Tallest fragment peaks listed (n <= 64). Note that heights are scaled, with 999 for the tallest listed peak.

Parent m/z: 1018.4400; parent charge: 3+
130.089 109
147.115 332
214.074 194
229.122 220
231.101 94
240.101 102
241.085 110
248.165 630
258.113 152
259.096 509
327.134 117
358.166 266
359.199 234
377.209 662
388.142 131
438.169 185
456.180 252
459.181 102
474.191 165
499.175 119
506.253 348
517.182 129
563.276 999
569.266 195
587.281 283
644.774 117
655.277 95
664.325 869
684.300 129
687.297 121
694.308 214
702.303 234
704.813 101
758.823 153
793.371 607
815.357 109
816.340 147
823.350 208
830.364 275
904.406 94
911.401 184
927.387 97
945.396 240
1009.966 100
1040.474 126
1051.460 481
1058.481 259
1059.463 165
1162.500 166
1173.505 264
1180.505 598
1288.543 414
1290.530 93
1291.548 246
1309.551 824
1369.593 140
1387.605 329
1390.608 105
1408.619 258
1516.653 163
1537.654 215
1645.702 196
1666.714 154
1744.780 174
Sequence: KEQSELDQ(deam)DLDDVEEVEEEETGEETK
Estimated confidence: uncertain
Also possible: KEQ(deam)SELDQDLDDVEEVEEEETGEETK (outside chance); KEQSELDQDLDDVEEVEEEETGEETK isolated at M+1 (outside chance)
Source protein: Nucleosome assembly protein 1-like 1 (NAP1L1, P55209)
Protein's organism: Homo sapiens
Neutral mass: 3052.298 Da
Matched peaks, assuming the first: 563.276 [y5], 664.325 [y6], 377.209 [y3], 248.165 [y2], 793.371 [y7], 1180.505 [y10], 259.096 [internal-EE], 1051.460 [y9], 506.253 [y4], 147.115 [y1], 358.166 [internal-ELD], 1408.619 [y12], 359.199 [y3-H2O], 229.122 [internal-LD], 1537.654 [y13], 1162.500 [y10-H2O], 474.191 [internal-EQSE], 258.113 [internal-EQ], 388.142 [internal-EEE], 517.182 [internal-EEEE], 241.085 [internal-EE-H2O], 130.089 [y1-NH3], 1390.608 [y12-H2O], 240.101 [internal-EQ-H2O], 459.181 [internal-DLDD], 704.813 [y12^2], 231.101 [internal-ET], 904.406 [y8-H2O]

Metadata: The sample is from Homo sapiens. Peptides were fragmented with HCD.